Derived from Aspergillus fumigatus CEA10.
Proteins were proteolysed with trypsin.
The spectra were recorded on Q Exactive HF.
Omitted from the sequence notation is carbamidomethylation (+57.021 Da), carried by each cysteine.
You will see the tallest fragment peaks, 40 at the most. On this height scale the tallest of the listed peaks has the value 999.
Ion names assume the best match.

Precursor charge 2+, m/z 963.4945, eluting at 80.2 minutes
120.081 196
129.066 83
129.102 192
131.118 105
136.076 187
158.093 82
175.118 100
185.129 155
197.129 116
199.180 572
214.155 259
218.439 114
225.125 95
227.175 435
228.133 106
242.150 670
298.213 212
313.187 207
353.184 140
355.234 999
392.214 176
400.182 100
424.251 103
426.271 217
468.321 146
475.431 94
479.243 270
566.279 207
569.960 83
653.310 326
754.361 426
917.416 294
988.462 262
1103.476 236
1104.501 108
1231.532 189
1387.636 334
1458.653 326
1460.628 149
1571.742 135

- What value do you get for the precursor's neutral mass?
  Taking the proton mass 1.00728 off the m/z and then multiplying by 2 gives 1924.974 Da.

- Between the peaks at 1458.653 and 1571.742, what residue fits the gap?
  A gap of 113.089 fits leucine or isoleucine (L/I), residue mass 113.084.

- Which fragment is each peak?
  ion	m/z
y4	392.214
y5 +S	479.243
y6 +S	566.279
y7 +S	653.310
y8 +T	754.361
y9 +Y	917.416
y10 +A	988.462
y11 +D	1103.476
y12 +Q	1231.532
y14 +GV	1387.636
y15 +A	1458.653
y16 +L	1571.742
b2 +LL	227.175
b3 +Q	355.234
b4 +L	468.321
y1-H2O	129.102
a2	199.180
internal AG	129.066
internal LA	185.129
internal LQ-CO	214.155
internal VQ	228.133
internal LQ	242.150
internal QLA	313.187
internal GVQD	400.182
internal LQLA	426.271
Imm-Y	136.076

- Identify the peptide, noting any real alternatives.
  LLQLAGVQDAYTSSSGSTK
How sure: 99%
Could also be: none close

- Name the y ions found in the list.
  y4, y5, y6, y7, y8, y9, y10, y11, y12, y14, y15 and y16.